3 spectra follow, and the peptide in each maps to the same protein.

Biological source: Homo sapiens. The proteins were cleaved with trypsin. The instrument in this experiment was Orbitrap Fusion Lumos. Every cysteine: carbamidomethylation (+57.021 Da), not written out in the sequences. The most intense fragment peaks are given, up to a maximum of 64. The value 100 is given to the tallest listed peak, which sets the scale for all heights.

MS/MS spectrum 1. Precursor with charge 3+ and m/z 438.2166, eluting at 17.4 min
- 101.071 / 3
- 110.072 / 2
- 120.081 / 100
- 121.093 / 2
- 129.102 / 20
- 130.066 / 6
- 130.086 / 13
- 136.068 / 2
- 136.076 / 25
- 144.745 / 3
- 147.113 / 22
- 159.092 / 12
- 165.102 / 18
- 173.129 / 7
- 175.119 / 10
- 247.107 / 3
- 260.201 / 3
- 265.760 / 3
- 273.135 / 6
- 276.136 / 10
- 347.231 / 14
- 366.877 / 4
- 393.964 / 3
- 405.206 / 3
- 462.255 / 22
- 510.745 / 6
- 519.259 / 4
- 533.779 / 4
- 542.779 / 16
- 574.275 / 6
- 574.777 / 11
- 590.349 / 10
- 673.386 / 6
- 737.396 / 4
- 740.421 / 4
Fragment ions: 120.081 [imm. F] | 462.255 [y4] | 147.113 [y1] | 129.102 [y1-H2O] | 347.231 [y3] | 130.086 [y1-NH3] | 159.092 [imm. W] | 574.777 [y9-NH3(2+)] | 590.349 [y5] | 276.136 [b2] | 673.386 [y6-CH4SO] | 574.275 [y9-H2O(2+)] | 510.745 [y8-NH3(2+)] | 519.259 [y8(2+)] | 737.396 [y6] | 101.071 [imm. Q] | 260.201 [y2]
Peptide candidates:
1. FQNWM(+15.99)KN(+0.98)SLK (prob. 0.98)

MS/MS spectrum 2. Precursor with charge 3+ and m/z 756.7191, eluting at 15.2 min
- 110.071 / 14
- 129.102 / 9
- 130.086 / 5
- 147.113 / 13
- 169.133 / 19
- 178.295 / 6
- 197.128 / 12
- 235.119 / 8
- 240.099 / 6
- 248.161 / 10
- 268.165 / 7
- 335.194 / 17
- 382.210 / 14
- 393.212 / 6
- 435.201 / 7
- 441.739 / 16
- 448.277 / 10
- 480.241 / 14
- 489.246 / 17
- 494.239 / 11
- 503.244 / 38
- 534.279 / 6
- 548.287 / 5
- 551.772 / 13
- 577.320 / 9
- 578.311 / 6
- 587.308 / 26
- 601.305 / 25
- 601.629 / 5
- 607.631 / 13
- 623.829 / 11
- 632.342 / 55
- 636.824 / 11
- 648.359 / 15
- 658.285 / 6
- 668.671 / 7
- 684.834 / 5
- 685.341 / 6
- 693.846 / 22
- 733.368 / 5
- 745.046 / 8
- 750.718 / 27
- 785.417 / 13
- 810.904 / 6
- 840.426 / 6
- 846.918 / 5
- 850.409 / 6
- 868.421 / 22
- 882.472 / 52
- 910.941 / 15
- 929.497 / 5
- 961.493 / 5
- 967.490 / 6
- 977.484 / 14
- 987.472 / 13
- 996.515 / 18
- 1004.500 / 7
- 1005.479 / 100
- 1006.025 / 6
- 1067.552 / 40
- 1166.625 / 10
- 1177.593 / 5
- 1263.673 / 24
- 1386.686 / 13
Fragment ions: 1005.479 [b8] | 632.342 [y12(2+)] | 882.472 [y8] | 1067.552 [y10] | 503.244 [b8(2+)] | 750.718 [precursor-H2O(3+)] | 601.305 [b10(2+)] | 1263.673 [y12] | 868.421 [b7] | 693.846 [b12(2+)] | 169.133 [int PV-CO] | 996.515 [y9] | 335.194 [y3] | 441.739 [y8(2+)] | 910.941 [b16(2+)] | 648.359 [y6] | 110.071 [imm. H] | 977.484 [a8] | 382.210 [int PVAN] | 987.472 [b8-H2O] | 1386.686 [b12] | 785.417 [y7] | 147.113 [y1] | 551.772 [b9(2+)] | 197.128 [int PV] | 636.824 [b11(2+)] | 623.829 [y12-NH3(2+)] | 494.239 [b8-H2O(2+)] | 1166.625 [y11] | 448.277 [y4] | 248.161 [y2] | 577.320 [y5] | 129.102 [y1-H2O] | 235.119 [int HP] | 268.165 [int PVA] | 435.201 [int PHAE] | 840.426 [a7] | 393.212 [y7(2+)] | 240.099 [b2-H2O] | 850.409 [b7-H2O] | 810.904 [b14(2+)] | 967.490 [b17(2+)] | 534.279 [y10(2+)] | 685.341 [b12-H2O(2+) 13C] | 1006.025 [y18(2+)] | 658.285 [b5] | 548.287 [int PHAEI] | 684.834 [b12-H2O(2+)] | 733.368 [b13-H2O(2+)] | 130.086 [y1-NH3]
Peptide candidates:
1. EQDQ(+0.98)RPLHPVANPHAEISTK (prob. 0.95)

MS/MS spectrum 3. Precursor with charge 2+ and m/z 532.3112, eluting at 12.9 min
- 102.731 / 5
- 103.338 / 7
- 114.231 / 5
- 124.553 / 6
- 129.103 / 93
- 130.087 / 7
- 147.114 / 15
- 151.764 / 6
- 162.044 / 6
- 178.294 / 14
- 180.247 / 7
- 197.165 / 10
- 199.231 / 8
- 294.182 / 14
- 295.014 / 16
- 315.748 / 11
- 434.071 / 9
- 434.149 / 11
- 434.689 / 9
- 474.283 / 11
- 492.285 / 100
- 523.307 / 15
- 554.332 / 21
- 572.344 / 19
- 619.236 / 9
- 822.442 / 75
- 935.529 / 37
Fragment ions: 492.285 [y4] | 129.103 [y1-H2O] | 822.442 [y7] | 935.529 [y8] | 554.332 [b5-H2O] | 572.344 [b5] | 147.114 [y1] | 523.307 [precursor-H2O(2+)] | 294.182 [y2] | 130.087 [y1-NH3]
Peptide candidates:
1. KISKN(+0.98)PTFK (prob. 0.98)

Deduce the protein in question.
Cell growth-regulating nucleolar protein (LYAR, Q9NX58).

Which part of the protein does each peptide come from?
FQNWMKNSLK (114-123), EQDQRPLHPVANPHAEISTK (149-168), KISKNPTFK (361-369).

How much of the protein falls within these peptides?
Covered residues: 39/379 (10%).